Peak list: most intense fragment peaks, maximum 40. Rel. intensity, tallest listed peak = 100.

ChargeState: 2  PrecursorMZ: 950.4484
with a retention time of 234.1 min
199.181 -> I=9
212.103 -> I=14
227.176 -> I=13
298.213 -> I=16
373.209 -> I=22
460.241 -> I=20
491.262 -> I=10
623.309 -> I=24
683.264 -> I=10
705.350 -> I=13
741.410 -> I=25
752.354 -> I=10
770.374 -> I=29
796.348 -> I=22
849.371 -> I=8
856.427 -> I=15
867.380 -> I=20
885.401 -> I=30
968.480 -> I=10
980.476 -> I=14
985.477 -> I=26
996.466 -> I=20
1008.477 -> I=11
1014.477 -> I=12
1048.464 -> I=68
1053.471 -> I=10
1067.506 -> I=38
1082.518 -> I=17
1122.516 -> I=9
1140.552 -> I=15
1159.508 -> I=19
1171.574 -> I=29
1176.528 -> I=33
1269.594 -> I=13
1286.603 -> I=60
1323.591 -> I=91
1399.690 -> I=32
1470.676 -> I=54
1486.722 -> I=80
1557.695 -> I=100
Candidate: GTAISFFQYDFYSPEK, probability 99%
PTMs: none | Error: +5.0 ppm | Neutral mass: 1898.882 Da | Order not fixed by the main ion series: G1-I4, P14-K16
Marked peaks: 373.209 y3, 460.241 y4, 623.309 y5, 770.374 y6, 885.401 y7, 1048.464 y8, 1176.528 y9, 1323.591 y10, 1470.676 y11, 1557.695 y12, 1159.508 y9-NH3, 212.103 b3-H2O
Likely also present: LIALSIDSVEDHLAWSK [z=2] - 227.176 b2, 298.213 b3, 491.262 y4, 741.410 y6, 985.477 y8, 1171.574 y10, 1286.603 y11, 1399.690 y12, 1486.722 y13

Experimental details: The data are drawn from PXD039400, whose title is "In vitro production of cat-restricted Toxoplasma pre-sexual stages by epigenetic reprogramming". Organisms in this study: Homo sapiens and Toxoplasma gondii RH. Experimental condition: strain: RH AP2XII-1 mAID / AP2XI-2 mAID; material: infected human foreskin fibroblast cells; genotype: AP2XII-1 and AP2XI-2 conditional double knockdown (auxin-inducible degron); treatment: indole-3-acetic acid (AP2 depletion); time: 48 h; medium: DMEM with 10% fetal bovine serum. Protein digestion was performed with trypsin. Acquired on Q Exactive HF.